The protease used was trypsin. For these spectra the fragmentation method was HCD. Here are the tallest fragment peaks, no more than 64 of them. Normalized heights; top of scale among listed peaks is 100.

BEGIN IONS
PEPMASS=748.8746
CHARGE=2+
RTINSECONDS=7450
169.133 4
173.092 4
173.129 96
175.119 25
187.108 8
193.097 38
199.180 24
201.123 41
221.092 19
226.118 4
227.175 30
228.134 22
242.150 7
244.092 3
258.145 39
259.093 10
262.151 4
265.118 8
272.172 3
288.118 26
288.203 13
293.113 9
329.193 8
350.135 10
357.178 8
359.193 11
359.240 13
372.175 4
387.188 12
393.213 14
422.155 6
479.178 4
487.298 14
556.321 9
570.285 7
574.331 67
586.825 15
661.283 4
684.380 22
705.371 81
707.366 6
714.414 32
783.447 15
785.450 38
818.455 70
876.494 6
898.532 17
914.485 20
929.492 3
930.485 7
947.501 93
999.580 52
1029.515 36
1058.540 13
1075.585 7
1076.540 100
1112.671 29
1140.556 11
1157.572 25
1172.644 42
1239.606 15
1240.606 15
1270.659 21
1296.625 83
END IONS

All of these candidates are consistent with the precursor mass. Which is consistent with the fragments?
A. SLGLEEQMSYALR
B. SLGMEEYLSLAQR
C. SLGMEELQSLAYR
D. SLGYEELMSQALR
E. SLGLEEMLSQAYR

D

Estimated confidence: 99%
Assigned peaks:
- 1076.54: y(9)
- 173.13: a(2)
- 947.50: y(8)
- 1296.63: y(11)
- 705.37: y(6)
- 818.46: y(7)
- 574.33: y(5)
- 201.12: b(2)
- 258.15: b(3)
- 193.10: int GY-CO
- 175.12: y(1)
- 221.09: int GY
- 1240.61: y(10) isotope
- 1239.61: y(10)
- 487.30: y(4)
- 359.24: y(3)
- 288.20: y(2)
- 259.09: int EE
- 350.14: int GYE
- 556.32: y(5)-H2O
- 293.11: int YE
- 265.12: int YE-CO
- 422.16: int YEE
- 661.28: b(6)-H2O
- 372.18: int EEL
- 479.18: int GYEE
- 929.49: y(8)-H2O